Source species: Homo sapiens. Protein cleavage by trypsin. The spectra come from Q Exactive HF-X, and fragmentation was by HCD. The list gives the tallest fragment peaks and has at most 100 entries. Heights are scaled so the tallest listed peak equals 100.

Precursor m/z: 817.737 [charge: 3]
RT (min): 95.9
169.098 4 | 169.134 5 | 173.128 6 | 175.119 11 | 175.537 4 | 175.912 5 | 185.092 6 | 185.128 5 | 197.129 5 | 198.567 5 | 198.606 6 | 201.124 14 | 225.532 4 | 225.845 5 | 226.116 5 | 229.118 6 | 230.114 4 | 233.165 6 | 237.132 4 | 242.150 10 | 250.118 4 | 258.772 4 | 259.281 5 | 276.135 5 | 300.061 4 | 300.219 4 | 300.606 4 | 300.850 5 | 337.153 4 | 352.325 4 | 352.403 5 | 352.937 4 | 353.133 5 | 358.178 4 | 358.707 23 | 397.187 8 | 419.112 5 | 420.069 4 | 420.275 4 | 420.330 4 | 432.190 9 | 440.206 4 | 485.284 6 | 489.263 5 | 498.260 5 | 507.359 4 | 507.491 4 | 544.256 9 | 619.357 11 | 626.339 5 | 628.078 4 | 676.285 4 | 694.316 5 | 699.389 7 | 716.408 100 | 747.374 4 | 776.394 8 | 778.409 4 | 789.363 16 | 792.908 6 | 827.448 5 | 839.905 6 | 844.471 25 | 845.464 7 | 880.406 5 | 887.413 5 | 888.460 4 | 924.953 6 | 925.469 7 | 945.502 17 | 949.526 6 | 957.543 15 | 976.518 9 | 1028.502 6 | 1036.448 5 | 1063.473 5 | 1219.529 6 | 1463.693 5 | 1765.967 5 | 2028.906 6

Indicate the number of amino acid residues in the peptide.
It contains 21 residues.

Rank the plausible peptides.
1) LSCQPM[+15.9949]LSLDDFQLQPPVTFR - 99%

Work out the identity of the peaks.
175.12 (y1), 619.36 (y5), 716.41 (y6), 358.71 (y6^2+), 844.47 (y7), 957.54 (y8), 888.46 (y15^2+), 201.12 (b2), 432.19 (b4), 676.29 (b6), 789.36 (b7), 1219.53 (b11), 699.39 (y6-17), 827.45 (y7-17), 173.13 (a2), 276.14 (a3), 169.13 (internal PV-28), 197.13 (internal PV), 229.12 (internal LD), 242.15 (internal QL), 358.18 (internal PM[+15.9949]L)